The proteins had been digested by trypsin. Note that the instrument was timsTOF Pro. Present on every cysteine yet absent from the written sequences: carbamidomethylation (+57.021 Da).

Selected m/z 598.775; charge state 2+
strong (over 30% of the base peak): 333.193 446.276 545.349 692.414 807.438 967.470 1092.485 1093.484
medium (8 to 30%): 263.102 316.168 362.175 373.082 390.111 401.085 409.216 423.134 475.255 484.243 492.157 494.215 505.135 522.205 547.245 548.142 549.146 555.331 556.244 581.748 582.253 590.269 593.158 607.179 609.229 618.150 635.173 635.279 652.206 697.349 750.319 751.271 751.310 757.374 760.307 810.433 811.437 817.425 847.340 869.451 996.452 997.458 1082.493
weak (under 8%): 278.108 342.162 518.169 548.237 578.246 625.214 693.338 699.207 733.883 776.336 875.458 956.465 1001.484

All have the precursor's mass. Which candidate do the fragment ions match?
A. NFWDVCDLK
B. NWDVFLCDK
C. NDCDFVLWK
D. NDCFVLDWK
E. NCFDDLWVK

Which one? C, NDCDFVLWK.

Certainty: 99%
Interpreted peaks: 263.10 (int DF) | 316.17 (y2-NH3) | 333.19 (y2) | 373.08 (b3-NH3) | 390.11 (b3) | 423.13 (int CDF) | 446.28 (y3) | 475.26 (int DFVL) | 484.24 (y7^2+) | 505.14 (b4) | 522.21 (int CDFV) | 545.35 (y4) | 590.27 (parent-NH3^2+) | 635.17 (b5-NH3) | 652.21 (b5) | 692.41 (y5) | 751.27 (b6) | 807.44 (y6) | 847.34 (b7-NH3) | 967.47 (y7) | 1082.49 (y8)